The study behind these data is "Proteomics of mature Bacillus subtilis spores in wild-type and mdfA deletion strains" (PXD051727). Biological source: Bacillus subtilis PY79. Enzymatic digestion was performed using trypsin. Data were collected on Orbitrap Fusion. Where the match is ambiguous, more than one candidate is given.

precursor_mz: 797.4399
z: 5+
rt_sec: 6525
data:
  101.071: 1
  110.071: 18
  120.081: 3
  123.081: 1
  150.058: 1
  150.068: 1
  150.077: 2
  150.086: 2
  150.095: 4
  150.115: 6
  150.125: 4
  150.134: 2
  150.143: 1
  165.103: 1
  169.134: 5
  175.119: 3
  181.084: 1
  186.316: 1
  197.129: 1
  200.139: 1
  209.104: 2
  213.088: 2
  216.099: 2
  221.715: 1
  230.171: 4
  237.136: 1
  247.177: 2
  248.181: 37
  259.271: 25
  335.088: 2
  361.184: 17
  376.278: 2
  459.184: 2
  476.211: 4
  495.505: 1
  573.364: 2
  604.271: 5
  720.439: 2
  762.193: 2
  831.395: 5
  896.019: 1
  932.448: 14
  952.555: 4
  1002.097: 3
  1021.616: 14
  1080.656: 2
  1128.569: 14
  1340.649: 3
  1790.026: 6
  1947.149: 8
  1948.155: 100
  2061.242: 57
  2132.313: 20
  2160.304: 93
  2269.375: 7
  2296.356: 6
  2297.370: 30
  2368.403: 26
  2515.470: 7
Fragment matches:
  101.071 Q immonium
  110.071 H immonium
  120.081 F immonium
  169.134 int(PV-CO)
  175.119 y1+
  197.129 int(PV)
  209.104 int(HA)
  213.088 int(DP)
  216.099 int(TN)
  230.171 tag ion
  237.136 int(VH)
  361.184 y3+
  459.184 y4-NH3+
  476.211 y4+
  604.271 y5+
  831.395 y7+
  932.448 y8+
  1021.616 b6+
  1080.656 b14++
  1128.569 y10+
  1340.649 y12+
  1948.155 b12+
  2061.242 b13+
  2132.313 a14+
  2160.304 b14+
  2269.375 a15+
  2297.370 b15+
  2368.403 b16+
  2515.470 b17+
What it could be: {"[+229.1629]-IFFIRDPLK[+229.1629]FPDLVHAFQPDPVTNIQDGER": "almost certain, 99%"}
Molecular formula: C180[13C]8H286N44[15N]2O49; Theoretical neutral mass: 3982.1511 Da; Precursor mass error: +3.0 ppm; Intensity explained: 78%; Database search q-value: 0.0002; Source protein: Catalase X (katX, P94377); Residues: 165-194; Species: Bacillus subtilis; Measured neutral mass: 3982.163 Da; Order not shown by the fragments: I1-D6, P7-D12, P19-D20, P21-V22, N24-I25, G28-E29